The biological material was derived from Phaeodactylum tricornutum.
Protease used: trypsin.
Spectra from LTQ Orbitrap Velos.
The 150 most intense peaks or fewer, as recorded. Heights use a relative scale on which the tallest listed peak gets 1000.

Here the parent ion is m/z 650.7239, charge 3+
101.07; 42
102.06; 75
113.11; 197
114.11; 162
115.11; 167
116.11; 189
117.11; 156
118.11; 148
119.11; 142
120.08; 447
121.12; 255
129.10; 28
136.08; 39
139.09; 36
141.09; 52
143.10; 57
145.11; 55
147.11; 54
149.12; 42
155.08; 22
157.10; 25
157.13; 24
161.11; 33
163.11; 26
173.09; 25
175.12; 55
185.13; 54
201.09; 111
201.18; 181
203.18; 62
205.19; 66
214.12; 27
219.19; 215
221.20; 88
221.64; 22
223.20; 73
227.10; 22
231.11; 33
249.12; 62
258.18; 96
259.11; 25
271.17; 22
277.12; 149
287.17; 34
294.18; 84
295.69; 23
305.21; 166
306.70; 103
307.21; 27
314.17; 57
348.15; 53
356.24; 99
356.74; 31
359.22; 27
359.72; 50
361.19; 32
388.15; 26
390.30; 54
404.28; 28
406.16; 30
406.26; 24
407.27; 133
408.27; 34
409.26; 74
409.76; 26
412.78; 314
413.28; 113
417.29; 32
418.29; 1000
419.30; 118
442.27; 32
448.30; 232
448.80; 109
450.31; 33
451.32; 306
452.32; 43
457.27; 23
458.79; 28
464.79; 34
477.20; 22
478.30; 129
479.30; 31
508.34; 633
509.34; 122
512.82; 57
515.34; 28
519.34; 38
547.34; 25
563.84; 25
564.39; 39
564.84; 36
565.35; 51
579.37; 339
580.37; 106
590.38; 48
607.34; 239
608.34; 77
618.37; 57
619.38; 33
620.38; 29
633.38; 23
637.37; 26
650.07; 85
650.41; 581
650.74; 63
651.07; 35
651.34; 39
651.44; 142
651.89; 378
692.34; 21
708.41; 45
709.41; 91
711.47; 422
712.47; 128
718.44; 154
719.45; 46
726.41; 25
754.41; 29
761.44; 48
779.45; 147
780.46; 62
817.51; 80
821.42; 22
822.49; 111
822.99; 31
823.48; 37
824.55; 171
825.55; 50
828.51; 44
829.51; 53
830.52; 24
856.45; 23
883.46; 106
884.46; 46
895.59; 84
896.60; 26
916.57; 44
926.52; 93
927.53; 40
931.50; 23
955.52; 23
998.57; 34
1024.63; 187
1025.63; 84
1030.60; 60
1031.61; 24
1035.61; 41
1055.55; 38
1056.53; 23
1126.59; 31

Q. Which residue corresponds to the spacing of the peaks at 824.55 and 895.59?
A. Delta = 71.04; match: alanine (A) (residue mass 71.04).

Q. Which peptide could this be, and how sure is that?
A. {"[iTRAQ8plex]-IPPVIAEFEAAGK[iTRAQ8plex]": "99%"}

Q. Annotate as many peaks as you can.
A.
| m/z | ion |
|---|---|
| 451.32 | y_1 |
| 508.34 | y_2 |
| 579.37 | y_3 |
| 779.45 | y_5 |
| 926.52 | y_6 |
| 1055.55 | y_7 |
| 1126.59 | y_8 |
| 418.29 | b_1 |
| 515.34 | b_2 |
| 711.47 | b_4 |
| 824.55 | b_5 |
| 895.59 | b_6 |
| 1024.63 | b_7 |
| 633.38 | y_4-NH3 |
| 761.44 | y_5-H2O |
| 709.41 | y_11-H2O++ |
| 390.30 | a_1 |
| 157.13 | int IA-CO |
| 173.09 | int AE-CO |
| 185.13 | int IA |
| 201.09 | int AE |
| 249.12 | int EF-CO |
| 259.11 | int EF-H2O |
| 277.12 | int EF |
| 294.18 | int PPV |
| 314.17 | int IAE |
| 348.15 | int AEF |
| 407.27 | int PPVI |
| 478.30 | int PPVIA |
| 607.34 | int PPVIAE |
| 102.06 | imm. E |
| 305.21 | cleaved tag |
| 113.11 | reporter |
| 114.11 | reporter |
| 115.11 | reporter |
| 116.11 | reporter |
| 117.11 | reporter |
| 118.11 | reporter |
| 119.11 | reporter |
| 121.12 | reporter |
| 408.27 | int PPVI isotope |
| 419.30 | b_1 isotope |
| 452.32 | y_1 isotope |
| 479.30 | int PPVIA isotope |
| 509.34 | y_2 isotope |
| 608.34 | int PPVIAE isotope |
| 712.47 | b_4 isotope |
| 780.46 | y_5 isotope |
| 825.55 | b_5 isotope |
| 896.60 | b_6 isotope |
| 927.53 | y_6 isotope |

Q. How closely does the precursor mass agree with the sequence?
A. m/z calculated: 650.7222. Resulting error: +2.6 ppm.

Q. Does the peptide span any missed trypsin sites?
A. No.

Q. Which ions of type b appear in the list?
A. b1, b2, b4, b5, b6 and b7.